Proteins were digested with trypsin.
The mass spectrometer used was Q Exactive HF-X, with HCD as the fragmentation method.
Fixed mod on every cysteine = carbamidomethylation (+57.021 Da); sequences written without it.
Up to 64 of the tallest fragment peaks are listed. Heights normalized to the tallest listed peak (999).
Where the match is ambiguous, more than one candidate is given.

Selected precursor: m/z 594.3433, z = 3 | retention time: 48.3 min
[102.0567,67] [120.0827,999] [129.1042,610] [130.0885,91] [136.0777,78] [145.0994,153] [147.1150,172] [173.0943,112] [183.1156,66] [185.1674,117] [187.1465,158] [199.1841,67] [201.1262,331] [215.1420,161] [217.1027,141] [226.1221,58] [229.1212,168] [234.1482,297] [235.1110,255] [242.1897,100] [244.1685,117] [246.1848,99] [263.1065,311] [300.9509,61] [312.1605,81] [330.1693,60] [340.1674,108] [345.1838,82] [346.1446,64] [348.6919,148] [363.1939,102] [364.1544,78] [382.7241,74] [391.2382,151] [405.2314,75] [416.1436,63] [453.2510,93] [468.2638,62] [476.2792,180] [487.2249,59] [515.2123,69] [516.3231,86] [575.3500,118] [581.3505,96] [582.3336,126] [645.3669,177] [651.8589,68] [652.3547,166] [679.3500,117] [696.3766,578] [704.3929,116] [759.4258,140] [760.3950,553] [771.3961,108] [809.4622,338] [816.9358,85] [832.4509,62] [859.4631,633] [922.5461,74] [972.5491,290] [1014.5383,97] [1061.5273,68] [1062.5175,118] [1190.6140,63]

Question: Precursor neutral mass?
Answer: 1780.008 Da, where the mass equals 3 times (m/z − 1.00728).

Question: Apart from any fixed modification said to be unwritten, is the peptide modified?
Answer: Modifications to report: none.

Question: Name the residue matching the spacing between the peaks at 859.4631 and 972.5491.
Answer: The residue mass of leucine or isoleucine (L/I) is 113.0841, which matches the gap of 113.0860.

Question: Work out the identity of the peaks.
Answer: y1 +K 147.12, y2 +V 246.18, y5 +NGV 516.32, y6 +E 645.37, y7 +D 760.40, y8 +V 859.46, y9 +L 972.55, b2 +DL 229.12, b5 +KPQ 582.33, b6 +N 696.38, b6^2 348.69, b7 +I 809.46, b7^2 405.23, b8 +L 922.55, y1-H2O 129.10, y1-NH3 130.09, y13-NH3^2 704.39, b6-NH3 679.35, a2 201.13, internal PQ 226.12, internal LK 242.19, internal PQN 340.17, internal DENG 416.14, internal PQNI 453.25, internal KPQN 468.26, imm. E 102.06

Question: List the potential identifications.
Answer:
1. DLKPQNILVDENGVVK	0.90

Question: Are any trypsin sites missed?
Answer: None were missed.

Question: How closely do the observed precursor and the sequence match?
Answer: By calculation the m/z is 594.3316, which means an error of +19.6 ppm.

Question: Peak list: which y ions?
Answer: y1, y2, y5, y6, y7, y8 and y9.